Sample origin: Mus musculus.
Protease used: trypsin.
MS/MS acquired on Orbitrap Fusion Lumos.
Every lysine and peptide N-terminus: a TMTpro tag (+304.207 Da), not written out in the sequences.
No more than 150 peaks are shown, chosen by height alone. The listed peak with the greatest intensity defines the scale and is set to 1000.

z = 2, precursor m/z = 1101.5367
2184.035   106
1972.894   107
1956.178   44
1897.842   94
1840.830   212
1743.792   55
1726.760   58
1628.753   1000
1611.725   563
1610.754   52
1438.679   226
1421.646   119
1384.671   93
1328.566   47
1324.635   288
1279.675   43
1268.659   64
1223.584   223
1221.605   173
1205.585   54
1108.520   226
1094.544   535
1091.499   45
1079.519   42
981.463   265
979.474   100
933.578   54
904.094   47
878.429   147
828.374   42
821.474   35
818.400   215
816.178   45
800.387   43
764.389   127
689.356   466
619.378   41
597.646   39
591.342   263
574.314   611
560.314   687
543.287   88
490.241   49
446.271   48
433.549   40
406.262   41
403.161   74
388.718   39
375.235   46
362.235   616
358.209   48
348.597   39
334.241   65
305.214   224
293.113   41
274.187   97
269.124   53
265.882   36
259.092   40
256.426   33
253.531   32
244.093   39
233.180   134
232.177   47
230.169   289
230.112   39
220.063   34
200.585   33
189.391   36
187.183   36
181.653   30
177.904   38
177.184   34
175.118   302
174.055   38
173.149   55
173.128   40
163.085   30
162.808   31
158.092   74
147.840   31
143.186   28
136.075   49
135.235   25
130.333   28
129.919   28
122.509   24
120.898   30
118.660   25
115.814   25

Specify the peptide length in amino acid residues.
Number of residues: 17.

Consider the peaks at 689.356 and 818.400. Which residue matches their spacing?
The spacing of 129.044 matches glutamate (E), whose residue mass is 129.043.

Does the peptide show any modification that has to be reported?
Yes, report oxidation to kynurenine on W4.

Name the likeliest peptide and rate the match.
GPDW[Trp->Kynurenin]NTELYEEGGATVR [good, 90%]

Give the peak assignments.
175.118 y1, 274.187 y2, 375.235 y3, 446.271 y4, 560.314 y6, 689.356 y7, 818.400 y8, 981.463 y9, 1094.544 y10, 1223.584 y11, 1324.635 y12, 1438.679 y13, 1628.753 y14, 1743.792 y15, 1840.830 y16, 362.235 b1, 574.314 b3, 764.389 b4, 878.429 b5, 979.474 b6, 1108.520 b7, 1221.605 b8, 1384.671 b9, 158.092 y1-NH3, 358.209 y3-NH3, 543.287 y6-NH3, 800.387 y8-H2O, 1205.585 y11-H2O, 1421.646 y13-NH3, 1610.754 y14-H2O, 1611.725 y14-NH3, 1726.760 y15-NH3, 1091.499 b7-NH3, 334.241 a1, 230.112 int GAT, 244.093 int EGG, 259.092 int EE, 293.113 int YE, 403.161 int PDW[Trp->Kynurenin], 136.075 imm. Y, 305.214 whole tag